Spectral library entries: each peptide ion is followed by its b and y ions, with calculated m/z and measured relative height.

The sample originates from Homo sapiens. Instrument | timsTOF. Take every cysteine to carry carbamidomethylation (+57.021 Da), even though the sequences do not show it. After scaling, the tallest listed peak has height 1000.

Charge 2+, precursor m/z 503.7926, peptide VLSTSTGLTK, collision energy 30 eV
> (361.245 : 329) [y3]
> (418.266 : 268) [y4]
> (519.314 : 312) [y5]
> (606.346 : 242) [y6]
> (707.393 : 312) [y7]
> (794.425 : 1000) [y8]
> (907.509 : 303) [y9]

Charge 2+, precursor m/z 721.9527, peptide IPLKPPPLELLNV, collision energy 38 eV
> (324.228 : 422) [b3]
> (452.323 : 1000) [b4]
> (458.297 : 163) [y4]
> (549.376 : 281) [b5]
> (587.340 : 385) [y5]
> (646.429 : 474) [b6]
> (743.481 : 385) [b7]
> (797.477 : 156) [y7]
> (856.565 : 407) [b8]
> (985.608 : 792) [b9]
> (991.582 : 452) [y9]
> (1098.692 : 593) [b10]
> (1119.677 : 156) [y10]
> (1211.776 : 333) [b11]
> (1232.761 : 459) [y11]

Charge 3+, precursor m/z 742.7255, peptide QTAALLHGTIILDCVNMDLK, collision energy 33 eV
> (360.191 : 481) [y6++]
> (447.246 : 1000) [b9++]
> (497.720 : 724) [y8++]
> (503.788 : 667) [b10++]
> (506.264 : 301) [y4]
> (616.872 : 333) [b12++]
> (620.307 : 558) [y5]
> (719.376 : 173) [y6]
> (879.406 : 353) [y7]
> (963.513 : 455) [y17++]
> (994.433 : 410) [y8]
> (999.032 : 539) [y18++]
> (1006.568 : 276) [b10]
> (1107.517 : 455) [y9]
> (1220.601 : 756) [y10]
> (1333.685 : 615) [y11]

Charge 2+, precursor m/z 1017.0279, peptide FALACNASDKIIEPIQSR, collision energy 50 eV
> (332.197 : 951) [b3]
> (600.346 : 790) [y5]
> (677.308 : 642) [b6]
> (729.389 : 975) [y6]
> (748.345 : 111) [b7]
> (842.473 : 568) [y7]
> (950.404 : 1000) [b9]
> (955.557 : 247) [y8]
> (1198.679 : 642) [y10]

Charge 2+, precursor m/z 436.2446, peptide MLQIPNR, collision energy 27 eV
> (289.162 : 253) [y2]
> (373.190 : 190) [b3]
> (386.215 : 1000) [y3]
> (499.299 : 628) [y4]
> (627.357 : 889) [y5]
> (740.441 : 332) [y6]

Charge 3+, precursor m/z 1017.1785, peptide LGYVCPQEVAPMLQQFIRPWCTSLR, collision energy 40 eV
> (433.245 : 516) [b4]
> (593.275 : 563) [b5]
> (690.328 : 71) [b6]
> (919.445 : 167) [y7]
> (947.429 : 524) [b8]
> (1002.519 : 373) [y16++]
> (1046.498 : 556) [b9]
> (1052.053 : 492) [y17++]
> (1075.547 : 484) [y8]
> (1116.574 : 1000) [y18++]
> (1117.535 : 508) [b10]
> (1229.130 : 508) [y20++]
> (1309.146 : 698) [y21++]